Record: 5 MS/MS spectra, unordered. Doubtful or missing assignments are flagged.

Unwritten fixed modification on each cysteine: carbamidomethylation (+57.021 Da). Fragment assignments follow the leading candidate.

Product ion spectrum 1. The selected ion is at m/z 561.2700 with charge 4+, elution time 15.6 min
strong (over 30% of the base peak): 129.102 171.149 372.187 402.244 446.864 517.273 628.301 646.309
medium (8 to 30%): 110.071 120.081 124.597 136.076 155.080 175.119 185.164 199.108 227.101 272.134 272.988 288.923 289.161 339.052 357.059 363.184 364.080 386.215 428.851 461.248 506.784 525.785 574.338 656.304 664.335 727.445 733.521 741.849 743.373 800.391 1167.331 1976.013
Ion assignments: 517.27: y4 | 646.31: y5 | 628.30: y5-H2O | 372.19: y6^2+ | 402.24: y3 | 175.12: y1 | 110.07: imm. H | 120.08: imm. F | 664.34: b11^2+ | 743.37: y6 | 741.85: b13-NH3^2+ | 363.18: y6-H2O^2+ | 155.08: internal-GP | 656.30: y17^3+ | 574.34: b5 | 199.11: internal-PE-CO | 461.25: b4 | 800.39: y7 | 272.13: y2-NH3 | 289.16: y2 | 386.22: b3-H2O | 227.10: internal-PE
Putative IDs: {"KFQGIKHECQAN[Deamidated]GPEDLNR": 0.95}
Calculated mass: 2241.0597 Da
Error: -3.9 ppm
Protein: Destrin (DSTN, P60981)
Observed mass: 2241.051 Da
Residues the ladder does not order: K1-F2, Q3-G4, K6-A11

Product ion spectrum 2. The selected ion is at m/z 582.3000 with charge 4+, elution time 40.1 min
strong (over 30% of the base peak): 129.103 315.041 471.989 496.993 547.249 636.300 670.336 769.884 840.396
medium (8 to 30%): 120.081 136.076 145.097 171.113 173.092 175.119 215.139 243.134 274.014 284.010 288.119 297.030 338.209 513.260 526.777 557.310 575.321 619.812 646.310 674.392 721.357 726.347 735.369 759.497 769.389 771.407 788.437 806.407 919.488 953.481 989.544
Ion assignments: 840.40: y8 | 547.25: y5 | 670.34: y13^2+ | 769.88: y15^2+ iso1 | 953.48: y9 | 646.31: y6 | 674.39: b6 | 769.39: y15^2+ | 557.31: b5-H2O | 619.81: y12^2+ | 575.32: b5 | 788.44: b7 | 513.26: y15^3+ | 175.12: y1 | 288.12: internal-TGE | 171.11: internal-IG | 526.78: y10^2+ | 771.41: b7-NH3 | 120.08: imm. F
Putative IDs: {"KTFPTVNPTTGEVIGHVAEGDR as its M+1 isotope": 0.65, "KTFPTVN[Deamidated]PTTGEVIGHVAEGDR": 0.25}
The extra dalton could be deamidation or an isotope peak.
Protein: Aldehyde dehydrogenase X, mitochondrial (ALDH1B1, P30837)
Observed mass: 2325.171 Da (M+1 peak)

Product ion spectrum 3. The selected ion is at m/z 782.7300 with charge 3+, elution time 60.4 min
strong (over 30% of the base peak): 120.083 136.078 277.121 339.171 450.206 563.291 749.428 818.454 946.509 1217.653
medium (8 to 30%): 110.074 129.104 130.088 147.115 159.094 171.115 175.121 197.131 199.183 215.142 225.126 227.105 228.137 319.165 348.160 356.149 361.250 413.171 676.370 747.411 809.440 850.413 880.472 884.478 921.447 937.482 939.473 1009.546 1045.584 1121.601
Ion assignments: 136.08: imm. Y | 818.45: y8 | 339.17: b3-H2O | 946.51: y9 | 450.21: y4 | 563.29: y5 | 147.12: y1 | 129.10: y1-H2O | 1045.58: y10 | 747.41: y7 | 880.47: y18-H2O^2+ | 228.14: internal-IN | 215.14: a2 | 319.17: y3 | 413.17: internal-PDEA | 225.13: b2-H2O | 850.41: b8-H2O | 130.09: y1-NH3 | 921.45: b9-H2O | 676.37: y6 | 171.12: internal-AV
Putative IDs: {"[Acetyl]-SINPDEAVAYGAAVQAAILMGDK": 0.90}
Calculated mass: 2345.1573 Da
Error: +4.6 ppm
Observed mass: 2345.168 Da
Residues the ladder does not order: S1-A13, G21-D22

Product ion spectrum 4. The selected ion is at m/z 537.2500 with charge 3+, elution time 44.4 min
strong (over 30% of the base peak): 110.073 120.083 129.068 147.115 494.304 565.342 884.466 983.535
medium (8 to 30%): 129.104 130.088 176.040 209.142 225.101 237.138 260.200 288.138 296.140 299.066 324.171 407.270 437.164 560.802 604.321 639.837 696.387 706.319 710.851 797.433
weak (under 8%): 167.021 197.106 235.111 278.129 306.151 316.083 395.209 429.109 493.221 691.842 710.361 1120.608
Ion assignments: 884.47: y8 | 565.34: y5 | 983.54: y9 | 120.08: imm. F | 494.30: y4 | 110.07: imm. H | 147.12: y1 | 260.20: y2 | 696.39: y6 | 797.43: y7 | 225.10: internal-SH | 129.10: y1-H2O | 407.27: y3 | 130.09: y1-NH3 | 560.80: y10^2+ | 296.14: internal-ASH | 288.14: internal-ASF-H2O | 324.17: internal-SHV | 237.14: internal-HV | 604.32: y11^2+ | 639.84: y12^2+ | 710.85: y13-H2O^2+ | 209.14: internal-HV-CO | 306.15: internal-ASF | 235.11: internal-SF | 278.13: internal-ASH-H2O | 197.11: internal-SH-CO | 395.21: internal-ASHV
Putative IDs: {"[Carbamyl]-GACASHVSTMASFLK": 0.90}
Calculated mass: 1608.7388 Da
Error: -6.6 ppm
Protein: Drebrin-like protein (DBNL, Q9UJU6)
Observed mass: 1608.728 Da
Residues the ladder does not order: G1-C3

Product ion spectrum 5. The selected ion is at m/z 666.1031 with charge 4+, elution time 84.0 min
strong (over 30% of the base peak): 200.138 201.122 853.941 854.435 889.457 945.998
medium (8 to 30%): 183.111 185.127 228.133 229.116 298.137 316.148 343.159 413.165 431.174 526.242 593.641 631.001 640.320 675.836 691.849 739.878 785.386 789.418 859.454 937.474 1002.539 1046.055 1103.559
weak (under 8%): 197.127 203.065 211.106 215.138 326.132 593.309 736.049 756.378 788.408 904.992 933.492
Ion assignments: 889.46: y15^2+ | 946.00: y16^2+ | 200.14: a2 | 201.12: internal-SI | 854.44: y14^2+ iso1 | 853.94: y14^2+ | 228.13: b2 | 229.12: internal-LD | 739.88: y12^2+ | 675.84: y11^2+ | 789.42: y13^2+ | 183.11: internal-SI-H2O | 1002.54: y17^2+ | 316.15: internal-LDS | 298.14: internal-LDS-H2O | 431.17: internal-DLDS | 1046.06: y18^2+ | 631.00: y16^3+ | 343.16: b3 | 640.32: y10^2+ | 185.13: internal-IA | 211.11: b2-NH3 | 593.31: y15^3+ | 203.07: internal-DS | 736.05: y19^3+ | 326.13: b3-NH3
Putative IDs: {"NLDLDSIIAEVKAQYEEIAQRSR": 0.99}
Calculated mass: 2660.3770 Da
Error: +2.4 ppm
Observed mass: 2660.383 Da
Residues the ladder does not order: N1-L2, Q14-R23

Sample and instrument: The sample was obtained from Homo sapiens. The peptides result from digestion with trypsin. Ion dissociation was performed by HCD.